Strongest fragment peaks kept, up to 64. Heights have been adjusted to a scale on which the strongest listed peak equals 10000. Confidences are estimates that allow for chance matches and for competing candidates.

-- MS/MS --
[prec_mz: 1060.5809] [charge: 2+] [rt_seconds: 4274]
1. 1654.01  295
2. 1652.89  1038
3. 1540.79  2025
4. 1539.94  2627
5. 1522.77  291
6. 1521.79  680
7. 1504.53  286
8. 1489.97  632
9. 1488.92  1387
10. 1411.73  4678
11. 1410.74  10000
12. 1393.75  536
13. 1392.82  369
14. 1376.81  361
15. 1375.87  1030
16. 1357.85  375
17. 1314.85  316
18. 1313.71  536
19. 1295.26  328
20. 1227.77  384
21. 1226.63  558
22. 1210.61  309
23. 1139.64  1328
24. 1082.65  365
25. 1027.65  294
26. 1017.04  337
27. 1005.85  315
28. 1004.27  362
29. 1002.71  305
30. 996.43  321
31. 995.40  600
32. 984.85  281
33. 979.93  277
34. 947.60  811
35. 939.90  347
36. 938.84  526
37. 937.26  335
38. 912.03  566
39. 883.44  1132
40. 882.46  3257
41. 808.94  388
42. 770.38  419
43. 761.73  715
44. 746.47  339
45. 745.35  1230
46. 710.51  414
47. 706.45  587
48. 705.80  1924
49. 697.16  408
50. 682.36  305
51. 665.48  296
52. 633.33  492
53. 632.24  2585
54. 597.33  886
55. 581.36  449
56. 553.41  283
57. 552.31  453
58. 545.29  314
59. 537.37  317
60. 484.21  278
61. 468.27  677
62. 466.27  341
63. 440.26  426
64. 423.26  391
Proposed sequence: ILAGLIEPSSGSIHISQNQR 99%
Modified residues: none
Monoisotopic mass: 2119.1386 Da
Mass error: +4.1 ppm
Protein match: ABC transporter ATP binding protein (mhp171, Q601N1)
Position in protein: 46-65
Taxon: Mesomycoplasma hyopneumoniae
Stretches of unproven order: G4-L5, S12-I13, Q17-R20
Peak labels: a5 (440.26); b5 (468.27); y4 (545.29); b6 (581.36); y5 (632.24); y5 M+1 (633.33); a7 (682.36); y13(2+) (705.80); b7 (710.51); y6 (745.35); y6 M+1 (746.47); y14(2+) (770.38); y7 (882.46); y7 M+1 (883.44); y17(2+) (912.03); y18(2+) (947.60); y19(2+) (1004.27); y9 (1082.65); y10 (1139.64); y11 (1226.63); y11 M+1 (1227.77); y12 (1313.71); y12 M+1 (1314.85); b14-H2O (1357.85); b14 (1375.87); b14 M+1 (1376.81); y13-H2O (1392.82); y13-NH3 (1393.75); y13 (1410.74); y13 M+1 (1411.73); b15 (1488.92); b15 M+1 (1489.97); y14-H2O (1521.79); y14 (1539.94); y14 M+1 (1540.79); y15 (1652.89); y15 M+1 (1654.01)

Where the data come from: The study covers Mesomycoplasma hyopneumoniae 232 and Mycoplasma feriruminatoris. Experimental condition: strain: 232; material: cells; medium: Hayflick medium without glucose with 0.5% sodium pyruvate; time: 48 h growth. Proteins were digested with trypsin. MS instrument: LTQ Orbitrap Velos | fragmentation: CID. Fragment m/z values are accurate only to about 0.5.